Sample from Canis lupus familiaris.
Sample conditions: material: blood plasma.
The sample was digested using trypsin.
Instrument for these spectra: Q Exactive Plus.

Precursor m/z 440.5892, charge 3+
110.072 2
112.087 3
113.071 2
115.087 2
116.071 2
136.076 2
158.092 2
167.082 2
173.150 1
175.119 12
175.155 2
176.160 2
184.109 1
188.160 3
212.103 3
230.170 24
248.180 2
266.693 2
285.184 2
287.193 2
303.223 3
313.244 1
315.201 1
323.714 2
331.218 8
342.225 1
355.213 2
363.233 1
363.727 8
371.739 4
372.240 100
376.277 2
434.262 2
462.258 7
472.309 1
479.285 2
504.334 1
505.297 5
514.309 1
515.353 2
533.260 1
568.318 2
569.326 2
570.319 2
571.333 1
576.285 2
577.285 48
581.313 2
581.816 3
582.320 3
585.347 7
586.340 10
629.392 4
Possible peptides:
* [+229.1629]-TMDPNK[+229.1629]R (very high)
Modified residues: a TMT 6/10/11-plex tag on the N-terminus and a TMT 6/10/11-plex tag on K6
Elemental formula: C50[13C]8H100N14[15N]2O16S
Theoretical neutral mass: 1318.7433 Da
Mass error: +1.9 ppm
Explained intensity: 74%
Cleavages seen: 6 of 6
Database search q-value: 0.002
Neutral mass: 1318.746 Da
Cleavage: one end was not made by the enzyme
Order taken from the database: none
Fragment ions:
110.072 2 ?
112.087 3 immonium R-NH3
113.071 2 ?
115.087 2 ?
116.071 2 ?
136.076 2 ?
158.092 2 y1-NH3
167.082 2 ?
173.150 1 ?
175.119 12 y1
175.155 2 ?
176.160 2 ?
184.109 1 int. PN-CO
188.160 3 ?
212.103 3 int. PN
230.170 24 intact tag
248.180 2 ?
266.693 2 y2^2
285.184 2 ?
287.193 2 ?
303.223 3 a1
313.244 1 ?
315.201 1 y3-NH3^2
323.714 2 y3^2
331.218 8 b1
342.225 1 ?
355.213 2 ?
363.233 1 ?
363.727 8 y4-NH3^2
371.739 4 ?
372.240 100 y4^2
376.277 2 ?
434.262 2 a2
462.258 7 b2
472.309 1 int. NK[+229.1629]
479.285 2 ?
504.334 1 ?
505.297 5 ?
514.309 1 ?
515.353 2 y2-NH3
533.260 1 ?
568.318 2 ?
569.326 2 ?
570.319 2 ?
571.333 1 ?
576.285 2 ?
577.285 48 b3
581.313 2 ?
581.816 3 ?
582.320 3 ?
585.347 7 ?
586.340 10 ?
629.392 4 y3-NH3